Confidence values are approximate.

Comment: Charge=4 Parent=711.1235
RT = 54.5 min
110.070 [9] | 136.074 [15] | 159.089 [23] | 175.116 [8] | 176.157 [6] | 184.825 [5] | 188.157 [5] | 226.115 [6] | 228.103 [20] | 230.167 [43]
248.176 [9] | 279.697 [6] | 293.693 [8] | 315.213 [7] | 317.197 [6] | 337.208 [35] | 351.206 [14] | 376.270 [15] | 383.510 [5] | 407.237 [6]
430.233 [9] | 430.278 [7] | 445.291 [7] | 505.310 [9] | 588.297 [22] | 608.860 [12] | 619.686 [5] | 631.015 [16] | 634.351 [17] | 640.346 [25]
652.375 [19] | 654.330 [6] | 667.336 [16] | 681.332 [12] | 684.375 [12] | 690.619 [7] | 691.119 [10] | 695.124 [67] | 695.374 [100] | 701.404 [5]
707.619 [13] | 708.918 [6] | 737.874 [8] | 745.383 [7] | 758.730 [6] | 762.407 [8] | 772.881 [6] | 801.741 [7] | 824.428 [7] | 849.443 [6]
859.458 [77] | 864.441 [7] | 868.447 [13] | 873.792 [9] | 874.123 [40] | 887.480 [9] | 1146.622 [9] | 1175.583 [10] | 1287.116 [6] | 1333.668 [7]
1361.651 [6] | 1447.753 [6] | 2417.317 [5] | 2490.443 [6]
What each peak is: [(376.270, "y1 +K(tmt)"), (505.310, "y2 +E"), (634.351, "y3 +E"), (762.407, "y4 +Q"), (859.458, "y5 +P"), (430.233, "y5^2+"), (608.860, "y6^2+ +K(tmt)"), (652.375, "y7^2+ +S"), (708.918, "y8^2+ +I"), (887.480, "y11^2+ +GNW"), (317.197, "b1 +(tmt)-S"), (430.278, "b2 +L"), (293.693, "b3^2+ +R"), (701.404, "b4 +D"), (351.206, "b4^2+"), (745.383, "y4-NH3"), (684.375, "b4-NH3"), (1175.583, "b9-CH4SO"), (1361.651, "b10-CH4SO"), (695.124, "precursor-CH4SO^4+"), (136.074, "imm. Y"), (159.089, "imm. W"), (230.167, "tag ion"), (695.374, "precursor-CH4SO^4+ M+1")]
Possible identities:
1. (tmt)-SLRDM(ox)GYGNWISK(tmt)PQEEK(tmt), almost certain
Chemical formula: C117[13C]12H204N29[15N]3O37S | Calculated monoisotopic mass: 2840.5099 Da | Matched intensity: 55% | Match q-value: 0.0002 | From protein: Double-stranded RNA-specific adenosine deaminase (Adar, Q99MU3) | Species: Mus musculus | Measured neutral mass: 2840.465 Da | Residues the ladder does not order: M5-Y7, G8-W10

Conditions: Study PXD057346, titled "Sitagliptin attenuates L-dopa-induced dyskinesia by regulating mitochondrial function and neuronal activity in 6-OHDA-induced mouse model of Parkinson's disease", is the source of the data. Taxonomy: Mus musculus. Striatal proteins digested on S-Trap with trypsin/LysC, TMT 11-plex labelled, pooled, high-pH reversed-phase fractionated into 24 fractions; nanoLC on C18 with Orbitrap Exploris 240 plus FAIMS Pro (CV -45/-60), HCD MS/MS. The digesting enzyme was trypsin. Instrument: Orbitrap Exploris 240, HCD.